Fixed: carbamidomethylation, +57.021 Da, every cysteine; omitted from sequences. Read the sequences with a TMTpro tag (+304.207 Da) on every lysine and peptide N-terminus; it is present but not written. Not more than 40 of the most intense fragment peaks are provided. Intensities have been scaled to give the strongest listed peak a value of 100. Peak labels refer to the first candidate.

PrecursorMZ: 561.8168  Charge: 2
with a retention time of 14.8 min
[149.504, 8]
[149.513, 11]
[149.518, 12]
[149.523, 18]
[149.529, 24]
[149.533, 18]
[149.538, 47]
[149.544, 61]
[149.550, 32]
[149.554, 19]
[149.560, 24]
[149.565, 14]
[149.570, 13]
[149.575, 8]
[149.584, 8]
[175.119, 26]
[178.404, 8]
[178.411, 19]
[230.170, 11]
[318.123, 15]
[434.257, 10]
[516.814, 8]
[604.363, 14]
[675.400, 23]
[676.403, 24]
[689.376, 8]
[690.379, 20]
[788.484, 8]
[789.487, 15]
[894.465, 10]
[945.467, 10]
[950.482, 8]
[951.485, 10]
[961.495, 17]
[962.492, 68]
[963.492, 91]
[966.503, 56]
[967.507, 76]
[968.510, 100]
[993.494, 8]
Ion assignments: y1 +R = 175.119, y6 = 689.376, b1 +E = 434.257, b3 +VA = 604.363, b4 +A = 675.400, b5 +L = 788.484, y2-NH3 = 318.123
Best candidate: EVAALCR
How sure: probable, 90%
Lower-ranked matches: -
Formula: C41[13C]7H84N12[15N]2O14S; Monoisotopic mass: 1121.6188 Da; Precursor error: +0.2 ppm; Explained intensity: 11%; Cleavages seen: 5 of 6; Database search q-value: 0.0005; Measured neutral mass: 1121.619 Da

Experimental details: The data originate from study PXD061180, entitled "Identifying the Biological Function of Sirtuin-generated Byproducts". Source species: Homo sapiens. Experimental condition: strain: HCT116; material: cell lysate; extract: soluble fraction after 48-58 °C heat gradient; multiplexed treatments: water control, O-acetyl-ADP-ribose, ADP-ribose, nicotinamide, NAD, AMP (1 mM each). Enzyme used for proteolysis: trypsin. Note that the data were acquired on Orbitrap Fusion Lumos with HCD fragmentation.